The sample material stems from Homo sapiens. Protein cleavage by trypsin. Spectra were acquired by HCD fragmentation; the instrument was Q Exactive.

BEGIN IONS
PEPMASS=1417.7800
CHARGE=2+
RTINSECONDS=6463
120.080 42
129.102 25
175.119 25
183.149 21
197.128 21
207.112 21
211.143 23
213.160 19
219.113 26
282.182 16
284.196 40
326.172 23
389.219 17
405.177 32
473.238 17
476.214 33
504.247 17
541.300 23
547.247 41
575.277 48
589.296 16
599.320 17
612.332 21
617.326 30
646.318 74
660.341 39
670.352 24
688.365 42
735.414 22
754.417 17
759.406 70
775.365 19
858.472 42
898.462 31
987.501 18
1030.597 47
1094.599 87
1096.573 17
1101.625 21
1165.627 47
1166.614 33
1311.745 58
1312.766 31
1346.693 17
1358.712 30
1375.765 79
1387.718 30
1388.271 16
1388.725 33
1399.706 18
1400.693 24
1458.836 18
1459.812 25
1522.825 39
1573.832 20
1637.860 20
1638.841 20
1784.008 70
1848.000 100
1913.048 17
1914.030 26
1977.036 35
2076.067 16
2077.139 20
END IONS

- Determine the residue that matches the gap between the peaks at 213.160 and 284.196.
  Observed 71.036, residue mass 71.037, matched to alanine (A).

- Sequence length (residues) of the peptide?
  Its length is 27 residues.

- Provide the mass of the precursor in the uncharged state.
  2833.545 Da, from (m/z − 1.00728) × 2.

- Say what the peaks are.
  735.414 → y7
898.462 → y8 +Y
1094.599 → y10 +PV
1165.627 → y11 +A
1375.765 → y13 +PI
1522.825 → y14 +F
1637.860 → y15 +D
1848.000 → y17 +PI
1977.036 → y18 +E
2076.067 → y19 +V
213.160 → b2 +IV
284.196 → b3 +A
617.326 → b6 +FAD
688.365 → b7 +A
759.406 → b8 +A
858.472 → b9 +V
987.501 → b10 +E
129.102 → y1-H2O
1030.597 → y10-CH4SO
1101.625 → y11-CH4SO
1458.836 → y14-CH4SO
1784.008 → y17-CH4SO
1913.048 → y18-CH4SO
599.320 → b6-H2O
670.352 → b7-H2O
183.149 → int(PI-CO)
197.128 → int(PV)
211.143 → int(PI)
219.113 → int(AF)
282.182 → int(PIA)
326.172 → int(VEP)
389.219 → int(VAFA)
405.177 → int(AFAD)
473.238 → int(PIDF)
589.296 → int(PVYAAS)
120.080 → Imm-F

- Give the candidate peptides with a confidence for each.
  {"IVAFADAAVEPIDFPIAPVYAASM[Oxidation]VLK": 0.90}

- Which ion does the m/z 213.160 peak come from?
  That's b2 at m/z 213.160, in other words the first 2 residues (IV), charge 1+.

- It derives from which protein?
  Acetyl-CoA acetyltransferase, mitochondrial (ACAT1, P24752), residues 312 to 338.

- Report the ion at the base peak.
  The identity of the m/z 1848.000 peak is y17: the last 17 residues (PIDFPIAPVYAASMVLK), charge 1+.